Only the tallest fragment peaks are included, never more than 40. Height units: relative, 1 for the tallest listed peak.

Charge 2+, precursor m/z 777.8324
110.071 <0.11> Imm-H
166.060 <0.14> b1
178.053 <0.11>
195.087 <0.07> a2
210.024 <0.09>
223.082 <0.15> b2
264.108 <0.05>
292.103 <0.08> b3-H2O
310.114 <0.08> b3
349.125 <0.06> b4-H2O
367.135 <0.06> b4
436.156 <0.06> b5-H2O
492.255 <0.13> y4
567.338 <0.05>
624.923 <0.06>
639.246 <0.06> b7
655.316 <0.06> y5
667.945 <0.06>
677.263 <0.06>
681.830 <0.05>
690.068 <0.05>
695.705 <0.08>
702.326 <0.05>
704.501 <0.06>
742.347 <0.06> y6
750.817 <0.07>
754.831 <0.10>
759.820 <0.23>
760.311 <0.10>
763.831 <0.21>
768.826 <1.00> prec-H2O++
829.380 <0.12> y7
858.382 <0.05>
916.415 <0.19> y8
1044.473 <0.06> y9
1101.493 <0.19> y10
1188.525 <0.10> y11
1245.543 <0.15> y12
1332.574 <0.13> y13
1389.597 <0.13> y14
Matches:
1. [Formyl]-HGSGSGQSSSYGPYR 0.90
Mods: formylation on the N-terminus
Formula: C64H91N21O25
Bonds covered: 11 of 14
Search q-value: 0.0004
Protein match: Hornerin (HRNR, Q86YZ3)
Observed mass: 1553.650 Da
Stretches of unproven order: G12-R15

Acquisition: Taxon: Mus musculus. Peptides were produced with trypsin as the protease. Instrument and fragmentation method: Orbitrap Eclipse, HCD.